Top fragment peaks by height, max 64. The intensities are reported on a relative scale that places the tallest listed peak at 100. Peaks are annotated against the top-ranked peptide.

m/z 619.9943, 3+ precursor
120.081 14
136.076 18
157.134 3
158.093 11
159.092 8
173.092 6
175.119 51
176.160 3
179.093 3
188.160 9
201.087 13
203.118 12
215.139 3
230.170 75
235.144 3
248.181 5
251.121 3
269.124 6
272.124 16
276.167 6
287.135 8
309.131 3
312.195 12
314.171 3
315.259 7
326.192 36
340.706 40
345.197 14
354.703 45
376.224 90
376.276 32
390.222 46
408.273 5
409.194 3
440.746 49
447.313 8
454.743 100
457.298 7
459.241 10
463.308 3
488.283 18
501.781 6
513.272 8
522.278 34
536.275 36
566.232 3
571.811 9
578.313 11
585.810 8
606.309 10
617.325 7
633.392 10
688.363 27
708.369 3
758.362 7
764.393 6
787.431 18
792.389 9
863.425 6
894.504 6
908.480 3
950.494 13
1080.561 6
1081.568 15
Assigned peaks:
  175.119 y1
  488.283 y4
  617.325 y5
  688.363 y6
  787.431 y7
  950.494 y8
  758.362 y14(2+)
  457.298 b3
  326.192 b4(2+)
  354.703 b5(2+)
  390.222 b6(2+)
  908.480 b7
  454.743 b7(2+)
  536.275 b8(2+)
  585.810 b9(2+)
  158.093 y1-17
  287.135 y2-17
  315.259 a1
  173.092 internal AE-28
  201.087 internal AE
  272.124 internal AEA
  309.131 internal GGH[Carbamidomethyl]
  314.171 internal EAL
  136.076 immonium Y
  230.170 whole tag
Proposed peptide: [TMT6plex]-IGGH[Carbamidomethyl]GAEYVAEALER
Estimated confidence: 0.75
Neutral mass: 1856.961 Da

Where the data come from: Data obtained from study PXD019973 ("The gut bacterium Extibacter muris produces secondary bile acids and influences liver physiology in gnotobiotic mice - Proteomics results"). Sample origin: Mus musculus. Proteins were cut into peptides with trypsin. Measured on Q Exactive HF.